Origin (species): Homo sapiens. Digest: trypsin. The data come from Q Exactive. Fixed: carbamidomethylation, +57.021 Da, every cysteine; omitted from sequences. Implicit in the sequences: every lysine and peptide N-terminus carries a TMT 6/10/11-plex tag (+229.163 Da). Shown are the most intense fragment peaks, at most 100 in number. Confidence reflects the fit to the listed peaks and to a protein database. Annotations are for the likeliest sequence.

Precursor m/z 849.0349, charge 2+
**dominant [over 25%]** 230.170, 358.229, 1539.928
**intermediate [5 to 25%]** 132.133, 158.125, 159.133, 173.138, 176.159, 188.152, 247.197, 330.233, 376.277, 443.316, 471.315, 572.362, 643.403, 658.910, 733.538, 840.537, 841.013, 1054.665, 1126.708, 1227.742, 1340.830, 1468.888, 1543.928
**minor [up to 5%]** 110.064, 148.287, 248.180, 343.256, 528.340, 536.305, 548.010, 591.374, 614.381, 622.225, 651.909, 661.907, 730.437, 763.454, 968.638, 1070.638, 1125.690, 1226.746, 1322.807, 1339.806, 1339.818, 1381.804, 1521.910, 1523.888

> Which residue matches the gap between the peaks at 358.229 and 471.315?
Observed difference: 113.086. Matching residue: leucine or isoleucine (L/I). Residue mass: 113.084.

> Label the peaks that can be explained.
y1: 376.277
y2: 733.538
y5: 1054.665
y6: 1125.690
y7: 1226.746
y8: 1339.818
b1: 358.229
b2: 471.315
b3: 572.362
b4: 643.403
b5: 730.437
y8-NH3: 1322.807
y8-NH3 2+: 661.907
a1: 330.233
a2: 443.316
tag ion: 230.170

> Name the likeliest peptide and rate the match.
QITASSFKK (confidence 0.99)

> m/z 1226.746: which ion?
The peak at m/z 1226.746 is assigned to y7, which represents the last 7 residues (TASSFKK), charge 1+.